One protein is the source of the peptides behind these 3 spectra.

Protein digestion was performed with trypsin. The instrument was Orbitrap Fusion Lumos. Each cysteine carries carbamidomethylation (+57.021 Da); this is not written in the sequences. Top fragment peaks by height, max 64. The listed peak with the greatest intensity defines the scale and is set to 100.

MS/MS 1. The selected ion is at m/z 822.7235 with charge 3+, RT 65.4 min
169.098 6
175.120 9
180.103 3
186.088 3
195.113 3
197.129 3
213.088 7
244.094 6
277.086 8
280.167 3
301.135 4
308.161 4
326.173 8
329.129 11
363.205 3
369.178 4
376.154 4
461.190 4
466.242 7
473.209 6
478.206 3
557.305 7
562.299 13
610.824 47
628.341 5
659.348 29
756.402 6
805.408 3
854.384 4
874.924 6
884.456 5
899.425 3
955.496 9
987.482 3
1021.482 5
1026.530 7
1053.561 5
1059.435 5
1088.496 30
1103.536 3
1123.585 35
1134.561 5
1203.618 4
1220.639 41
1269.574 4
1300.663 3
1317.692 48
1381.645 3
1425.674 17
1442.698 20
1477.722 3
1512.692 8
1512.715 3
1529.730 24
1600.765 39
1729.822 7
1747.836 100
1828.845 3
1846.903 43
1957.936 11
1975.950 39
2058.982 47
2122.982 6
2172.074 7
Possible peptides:
* ETIM[+15.9949]EVFASPTRPHCVEYQR (prob. 0.99)
Interpreted peaks:
169.098 6 none
175.120 9 y1
180.103 3 none
186.088 3 none
195.113 3 none
197.129 3 none
213.088 7 b2-H2O
244.094 6 none
277.086 8 int. M[+15.9949]E
280.167 3 none
301.135 4 none
308.161 4 none
326.173 8 b3-H2O
329.129 11 none
363.205 3 none
369.178 4 none
376.154 4 int. M[+15.9949]EV
461.190 4 none
466.242 7 y3
473.209 6 b4-H2O
478.206 3 none
557.305 7 none
562.299 13 none
610.824 47 none
628.341 5 none
659.348 29 none
756.402 6 none
805.408 3 none
854.384 4 y6
874.924 6 none
884.456 5 none
899.425 3 none
955.496 9 none
987.482 3 none
1021.482 5 none
1026.530 7 none
1053.561 5 none
1059.435 5 none
1088.496 30 y8
1103.536 3 none
1123.585 35 none
1134.561 5 none
1203.618 4 none
1220.639 41 none
1269.574 4 none
1300.663 3 none
1317.692 48 none
1381.645 3 none
1425.674 17 y11-NH3
1442.698 20 y11
1477.722 3 none
1512.692 8 y12-NH3
1512.715 3 none
1529.730 24 y12
1600.765 39 y13
1729.822 7 y14-H2O
1747.836 100 y14
1828.845 3 none
1846.903 43 y15
1957.936 11 y16-H2O
1975.950 39 y16
2058.982 47 y17-CH4SO
2122.982 6 y17
2172.074 7 y18-CH4SO

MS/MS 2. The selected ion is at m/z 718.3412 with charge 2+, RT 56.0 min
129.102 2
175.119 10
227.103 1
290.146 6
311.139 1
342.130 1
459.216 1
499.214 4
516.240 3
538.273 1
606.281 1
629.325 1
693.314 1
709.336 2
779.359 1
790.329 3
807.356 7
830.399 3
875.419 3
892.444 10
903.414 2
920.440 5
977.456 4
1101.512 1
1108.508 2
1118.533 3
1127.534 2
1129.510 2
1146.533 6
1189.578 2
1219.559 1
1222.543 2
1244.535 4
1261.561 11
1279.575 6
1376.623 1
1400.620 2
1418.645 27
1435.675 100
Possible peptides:
* RGNMFSNLPEDR (prob. 0.99)
Interpreted peaks:
129.102 2 none
175.119 10 y1
227.103 1 none
290.146 6 y2
311.139 1 none
342.130 1 int. PED
459.216 1 b4
499.214 4 y4-NH3
516.240 3 y4
538.273 1 none
606.281 1 b5
629.325 1 y5
693.314 1 b6
709.336 2 precursor-H2O 2+
779.359 1 a7
790.329 3 b7-NH3
807.356 7 b7
830.399 3 y7
875.419 3 none
892.444 10 a8
903.414 2 b8-NH3
920.440 5 b8
977.456 4 none
1101.512 1 none
1108.508 2 y9
1118.533 3 a10
1127.534 2 none
1129.510 2 b10-NH3
1146.533 6 b10
1189.578 2 none
1219.559 1 none
1222.543 2 y10
1244.535 4 b11-NH3
1261.561 11 b11
1279.575 6 y11
1376.623 1 none
1400.620 2 none
1418.645 27 none
1435.675 100 precursor

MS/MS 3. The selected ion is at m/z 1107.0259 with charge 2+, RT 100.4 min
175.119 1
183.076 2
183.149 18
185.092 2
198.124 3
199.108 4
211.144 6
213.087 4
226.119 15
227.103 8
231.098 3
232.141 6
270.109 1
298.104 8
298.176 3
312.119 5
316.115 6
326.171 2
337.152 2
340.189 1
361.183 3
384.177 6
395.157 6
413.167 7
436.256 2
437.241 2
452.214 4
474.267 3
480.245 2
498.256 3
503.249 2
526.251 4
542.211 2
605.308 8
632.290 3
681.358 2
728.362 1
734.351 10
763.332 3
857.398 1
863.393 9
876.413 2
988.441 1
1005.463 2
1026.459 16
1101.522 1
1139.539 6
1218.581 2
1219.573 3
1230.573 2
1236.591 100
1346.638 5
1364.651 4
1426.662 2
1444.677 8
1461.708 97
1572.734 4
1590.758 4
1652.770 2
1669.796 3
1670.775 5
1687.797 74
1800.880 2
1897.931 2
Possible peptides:
* EADPIPEPQPLYEEMLEGR (prob. 0.99)
Interpreted peaks:
175.119 1 y1
183.076 2 b2-H2O
183.149 18 int. PI-CO
185.092 2 int. DP-CO
198.124 3 int. PQ-CO
199.108 4 int. PE-CO
211.144 6 int. PI
213.087 4 int. DP
226.119 15 int. PQ
227.103 8 int. PE
231.098 3 none
232.141 6 y2
270.109 1 none
298.104 8 b3-H2O
298.176 3 none
312.119 5 none
316.115 6 b3
326.171 2 int. DPI
337.152 2 none
340.189 1 int. IPE
361.183 3 y3
384.177 6 none
395.157 6 b4-H2O
413.167 7 b4
436.256 2 int. PQPL
437.241 2 int. PIPE
452.214 4 int. PEPQ
474.267 3 y4
480.245 2 none
498.256 3 a5
503.249 2 int. PLYE
526.251 4 b5
542.211 2 none
605.308 8 y5
632.290 3 int. PLYEE
681.358 2 none
728.362 1 int. PQPLYE
734.351 10 y6
763.332 3 int. PLYEEM
857.398 1 none
863.393 9 y7
876.413 2 none
988.441 1 none
1005.463 2 none
1026.459 16 y8
1101.522 1 none
1139.539 6 y9
1218.581 2 y10-H2O
1219.573 3 y10-NH3
1230.573 2 none
1236.591 100 y10
1346.638 5 y11-H2O
1364.651 4 y11
1426.662 2 none
1444.677 8 y12-NH3
1461.708 97 y12
1572.734 4 y13-H2O
1590.758 4 y13
1652.770 2 none
1669.796 3 y14-H2O
1670.775 5 y14-NH3
1687.797 74 y14
1800.880 2 y15
1897.931 2 y16

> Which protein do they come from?
EF-hand domain-containing protein (g.40042, A0A1B6FG69, Cuerna arida).

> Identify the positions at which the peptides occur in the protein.
RGNMFSNLPEDR (54-65), EADPIPEPQPLYEEMLEGR (144-162), ETIMEVFASPTRPHCVEYQR (235-254).

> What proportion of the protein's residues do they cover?
A total of 51 of 288 residues (18%).